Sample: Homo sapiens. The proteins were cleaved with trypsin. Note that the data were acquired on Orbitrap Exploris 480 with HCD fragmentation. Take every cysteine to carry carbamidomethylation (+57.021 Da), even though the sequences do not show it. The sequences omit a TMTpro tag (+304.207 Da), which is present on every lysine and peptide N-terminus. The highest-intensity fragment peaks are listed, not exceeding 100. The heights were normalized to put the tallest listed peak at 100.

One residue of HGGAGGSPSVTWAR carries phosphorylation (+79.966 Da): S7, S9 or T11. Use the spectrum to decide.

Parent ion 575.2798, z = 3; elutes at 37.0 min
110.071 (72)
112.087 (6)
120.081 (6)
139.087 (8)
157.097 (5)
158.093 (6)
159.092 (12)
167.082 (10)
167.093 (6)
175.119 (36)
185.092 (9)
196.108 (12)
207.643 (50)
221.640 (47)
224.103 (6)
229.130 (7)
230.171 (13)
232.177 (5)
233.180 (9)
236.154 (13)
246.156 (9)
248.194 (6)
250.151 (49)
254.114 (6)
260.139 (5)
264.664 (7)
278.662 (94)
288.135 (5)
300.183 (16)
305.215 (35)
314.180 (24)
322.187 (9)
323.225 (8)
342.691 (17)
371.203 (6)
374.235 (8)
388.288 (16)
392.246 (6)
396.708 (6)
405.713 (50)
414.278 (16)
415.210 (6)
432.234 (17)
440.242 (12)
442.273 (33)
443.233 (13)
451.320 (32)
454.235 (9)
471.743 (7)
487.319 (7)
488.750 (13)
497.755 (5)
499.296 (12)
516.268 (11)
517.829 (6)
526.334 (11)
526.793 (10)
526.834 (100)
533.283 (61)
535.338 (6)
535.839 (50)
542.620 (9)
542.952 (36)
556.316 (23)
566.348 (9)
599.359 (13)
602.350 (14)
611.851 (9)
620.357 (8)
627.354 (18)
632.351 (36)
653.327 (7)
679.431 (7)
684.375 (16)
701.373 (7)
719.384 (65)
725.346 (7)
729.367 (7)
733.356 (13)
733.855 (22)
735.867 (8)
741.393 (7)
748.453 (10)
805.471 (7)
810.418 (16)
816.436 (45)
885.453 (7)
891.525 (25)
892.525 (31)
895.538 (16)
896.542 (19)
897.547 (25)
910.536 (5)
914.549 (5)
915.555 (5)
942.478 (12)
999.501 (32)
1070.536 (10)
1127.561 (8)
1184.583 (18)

The residue carrying it is S7: HGGAGGS(ph)PSVTWAR. The observation of y6 at 719.384 and y7 at 816.436 is consistent with S7 and inconsistent with S9. Looking at y4 at 533.283, y6 at 719.384 and y7 at 816.436, the match is with S7, not with T11.

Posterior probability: 99%
Interpreted peaks:
ion	m/z
Imm-H	110.07
Imm-R-NH3	112.09
int. PS-CO	157.10
y1-NH3	158.09
Imm-W	159.09
int. PS-H2O	167.08
y1	175.12
int. PS	185.09
b1 2+	221.64
y2-NH3	229.13
y2	246.16
b2 2+	250.15
int. TW-CO	260.14
b3 2+	278.66
int. TW	288.14
tag ion	305.22
b4 2+	314.18
b5 2+	342.69
b6 2+	371.20
b7-H3PO4 2+	405.71
a1	414.28
y3-NH3	415.21
y3	432.23
b1	442.27
y8-H3PO4 2+	443.23
b8-H3PO4 2+	454.24
y9-H3PO4 2+	471.74
b9-H3PO4 2+	497.76
b2	499.30
y4	533.28
precursor-H3PO4 3+	542.62
b3	556.32
a4	599.36
b4	627.35
y5	632.35
b5	684.38
y6-H2O	701.37
y6	719.38
b6	741.39
b7-H3PO4	810.42
y7	816.44
y8-H3PO4	885.45
y9-H3PO4	942.48
y10-H3PO4	999.50
y11-H3PO4	1070.54
y12-H3PO4	1127.56
y13-H3PO4	1184.58